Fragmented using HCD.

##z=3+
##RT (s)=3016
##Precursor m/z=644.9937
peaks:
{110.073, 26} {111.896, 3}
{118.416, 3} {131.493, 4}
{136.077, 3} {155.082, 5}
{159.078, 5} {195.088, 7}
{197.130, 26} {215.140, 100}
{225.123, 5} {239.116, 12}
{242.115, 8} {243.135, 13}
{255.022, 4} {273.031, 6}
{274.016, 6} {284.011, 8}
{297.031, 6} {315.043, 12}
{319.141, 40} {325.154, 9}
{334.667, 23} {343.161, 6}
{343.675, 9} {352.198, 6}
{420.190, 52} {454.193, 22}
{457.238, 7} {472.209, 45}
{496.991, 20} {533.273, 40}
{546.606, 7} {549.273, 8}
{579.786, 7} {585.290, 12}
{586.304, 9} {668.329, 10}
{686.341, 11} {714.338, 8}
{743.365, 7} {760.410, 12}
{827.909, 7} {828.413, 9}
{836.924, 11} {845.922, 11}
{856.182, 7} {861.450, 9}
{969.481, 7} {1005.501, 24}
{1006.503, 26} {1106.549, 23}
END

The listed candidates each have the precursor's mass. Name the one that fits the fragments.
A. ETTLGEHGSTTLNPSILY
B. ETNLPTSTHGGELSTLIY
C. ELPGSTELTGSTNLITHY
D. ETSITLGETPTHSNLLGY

C, i.e. ELPGSTELTGSTNLITHY. How many b and y ions does each candidate match? 0 for A, 1 for B, 11 for C and 0 for D.

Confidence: almost certain, 99%
What each peak is: 110.073 -> imm. H | 136.077 -> imm. Y | 155.082 -> PG internal | 159.078 -> TG internal | 215.140 -> a(2) | 225.123 -> b(2)-H2O | 239.116 -> TH internal | 242.115 -> PGS internal | 243.135 -> b(2) | 319.141 -> y(2) | 343.161 -> PGST internal | 352.198 -> ITH internal | 420.190 -> y(3) | 533.273 -> y(4) | 585.290 -> b(6) | 686.341 -> a(7) | 714.338 -> b(7) | 760.410 -> y(6) | 836.924 -> y(16)-H2O^2+ | 845.922 -> y(16)^2+ | 861.450 -> y(7) | 1005.501 -> y(9) | 1006.503 -> y(9) isotope | 1106.549 -> y(10)